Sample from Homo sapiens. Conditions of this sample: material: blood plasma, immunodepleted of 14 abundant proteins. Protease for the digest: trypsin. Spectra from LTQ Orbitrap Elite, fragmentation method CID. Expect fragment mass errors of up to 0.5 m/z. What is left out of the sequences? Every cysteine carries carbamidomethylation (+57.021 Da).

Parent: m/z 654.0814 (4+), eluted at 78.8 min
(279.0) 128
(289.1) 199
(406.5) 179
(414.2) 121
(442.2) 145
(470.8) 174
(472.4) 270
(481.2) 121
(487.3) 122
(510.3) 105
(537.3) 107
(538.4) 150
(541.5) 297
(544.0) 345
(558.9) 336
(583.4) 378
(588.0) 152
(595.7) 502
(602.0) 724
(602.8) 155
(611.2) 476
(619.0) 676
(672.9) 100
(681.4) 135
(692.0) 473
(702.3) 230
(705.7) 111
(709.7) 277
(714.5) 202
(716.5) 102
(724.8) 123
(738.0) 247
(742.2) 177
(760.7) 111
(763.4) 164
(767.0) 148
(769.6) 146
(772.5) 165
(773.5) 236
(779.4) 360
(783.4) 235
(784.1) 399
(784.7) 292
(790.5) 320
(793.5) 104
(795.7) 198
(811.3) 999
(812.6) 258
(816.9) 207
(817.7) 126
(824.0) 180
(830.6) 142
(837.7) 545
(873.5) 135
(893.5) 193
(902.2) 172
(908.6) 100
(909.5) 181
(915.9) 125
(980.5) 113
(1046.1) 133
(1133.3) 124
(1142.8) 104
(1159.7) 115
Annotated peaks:
- 472.4: y4
- 714.5: y6 +LE
- 811.3: y7 +P
- 406.5: y7²⁺
- 672.9: y12²⁺
- 611.2: y16³⁺
- 980.5: y17²⁺ +E
- 692.0: y18³⁺ +L
- 779.4: y20³⁺ +YV
- 279.0: b2 +[Formyl]-HL
- 442.2: b3 +Y
- 541.5: b4 +V
- 783.4: b6 +LE
- 837.7: b14²⁺
- 558.9: b14³⁺
- 902.2: b15²⁺ +E
- 602.0: b15³⁺
- 793.5: y7-H2O
- 414.2: a3
Putative peptide: [Formyl]-HLYVLEFSDHPGIHEPLEPEVK
Certainty: 85%
Competing matches: something unlisted (prob. 15%)
PTMs: formylation on the N-terminus | Monoisotopic mass: 2612.2911 Da | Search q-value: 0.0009 | Protein match: Carboxypeptidase N catalytic chain (CPN1, P15169) | Location: 59-80 | Organism: Homo sapiens | Observed mass: 2612.296 Da | Order not fixed by the main ion series: H1-L2, F7-H10, P11-H14, L17-E18, P19-K22